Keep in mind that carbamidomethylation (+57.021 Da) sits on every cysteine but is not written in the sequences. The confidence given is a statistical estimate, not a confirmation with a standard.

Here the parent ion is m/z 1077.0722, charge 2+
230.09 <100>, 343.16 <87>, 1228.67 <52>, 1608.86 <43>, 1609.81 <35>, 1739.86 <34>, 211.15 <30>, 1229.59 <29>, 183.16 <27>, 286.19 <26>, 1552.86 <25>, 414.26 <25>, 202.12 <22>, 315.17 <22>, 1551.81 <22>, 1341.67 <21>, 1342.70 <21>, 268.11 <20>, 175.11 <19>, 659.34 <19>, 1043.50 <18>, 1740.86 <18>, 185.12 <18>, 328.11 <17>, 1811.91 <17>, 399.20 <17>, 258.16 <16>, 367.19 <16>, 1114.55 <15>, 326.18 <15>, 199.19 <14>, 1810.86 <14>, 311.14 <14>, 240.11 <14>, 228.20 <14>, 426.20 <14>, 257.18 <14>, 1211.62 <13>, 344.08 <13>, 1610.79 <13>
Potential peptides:
#1 NDIAMGPLINAAALERVEQK (99%)
Formula: C92H157N27O30S
Monoisotopic mass: 2152.1310 Da
Mass error: -0.6 ppm
Share of listed intensity explained: 71%
Backbone bonds with an ion: 10 of 19
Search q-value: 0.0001
From protein: Lactaldehyde dehydrogenase (aldA, P25553)
Taxon: Escherichia coli
Precursor neutral mass: 2152.130 Da
Residues the ladder does not order: N1-D2, P7-L8, A12-E15, R16-K20
Fragment annotation:
202.12	a2
230.09	b2
257.18	y2-18
258.16	y2-17
315.17	a3
326.18	b3-17
343.16	b3
414.26	b4
659.34	y5
1043.50	y9
1114.55	y10
1211.62	y11-17
1228.67	y11
1229.59	y11 isotope
1341.67	y12
1342.70	y12 isotope
1551.81	y14
1552.86	y14 isotope
1608.86	y15
1609.81	y15 isotope
1739.86	y16
1740.86	y16 isotope
1810.86	y17
1811.91	y17 isotope

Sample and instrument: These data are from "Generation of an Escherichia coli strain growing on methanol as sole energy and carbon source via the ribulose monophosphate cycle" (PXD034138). The sample comes from Escherichia coli. Recorded for this sample: material: cells. Proteolysis: trypsin. Instrument | Orbitrap Fusion Lumos. The fragment scans are low resolution (about ±0.5 m/z).